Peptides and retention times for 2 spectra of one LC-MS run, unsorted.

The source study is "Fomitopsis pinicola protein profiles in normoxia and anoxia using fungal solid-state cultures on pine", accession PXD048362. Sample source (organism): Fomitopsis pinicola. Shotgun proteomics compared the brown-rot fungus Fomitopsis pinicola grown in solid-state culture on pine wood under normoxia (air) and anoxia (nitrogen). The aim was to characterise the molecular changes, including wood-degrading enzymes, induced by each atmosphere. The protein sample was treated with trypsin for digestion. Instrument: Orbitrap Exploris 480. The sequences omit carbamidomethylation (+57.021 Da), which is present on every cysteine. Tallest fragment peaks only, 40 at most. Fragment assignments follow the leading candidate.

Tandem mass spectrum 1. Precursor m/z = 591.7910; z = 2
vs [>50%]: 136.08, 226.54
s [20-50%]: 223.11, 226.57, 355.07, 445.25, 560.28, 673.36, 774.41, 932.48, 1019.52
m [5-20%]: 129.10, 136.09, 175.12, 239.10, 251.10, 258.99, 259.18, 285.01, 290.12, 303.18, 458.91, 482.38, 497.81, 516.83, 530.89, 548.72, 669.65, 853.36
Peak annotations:
| m/z | ion |
|---|---|
| 175.12 | y1 +R |
| 445.25 | y4 +AQA |
| 560.28 | y5 +D |
| 673.36 | y6 +L |
| 774.41 | y7 +T |
| 932.48 | y9 +GT |
| 1019.52 | y10 +S |
| 251.10 | b2 +YS |
| 290.12 | b3-H2O |
| 223.11 | a2 |
| 136.08 | immonium Y |
Peptide: YSGTTLDAQAR (secure)
RT: 21.9 min

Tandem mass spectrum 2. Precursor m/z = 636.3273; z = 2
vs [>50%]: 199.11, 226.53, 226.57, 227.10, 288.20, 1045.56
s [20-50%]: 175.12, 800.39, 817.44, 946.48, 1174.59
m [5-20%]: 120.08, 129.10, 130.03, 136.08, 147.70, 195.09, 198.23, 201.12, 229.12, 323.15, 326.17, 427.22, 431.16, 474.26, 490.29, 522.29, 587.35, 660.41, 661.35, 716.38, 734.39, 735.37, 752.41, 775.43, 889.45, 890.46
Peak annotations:
| m/z | ion |
|---|---|
| 175.12 | y1 +R |
| 288.20 | y2 +I |
| 474.26 | y4 +AD |
| 587.35 | y5 +L |
| 817.44 | y7 +TE |
| 946.48 | y8 +E |
| 1045.56 | y9 +V |
| 1174.59 | y10 +E |
| 227.10 | b2 +PE |
| 326.17 | b3 +V |
| 199.11 | a2 |
| 201.12 | internal-EV-CO |
| 229.12 | internal-EV |
Peptide: PEVETELADIR (secure)
RT: 54.2 min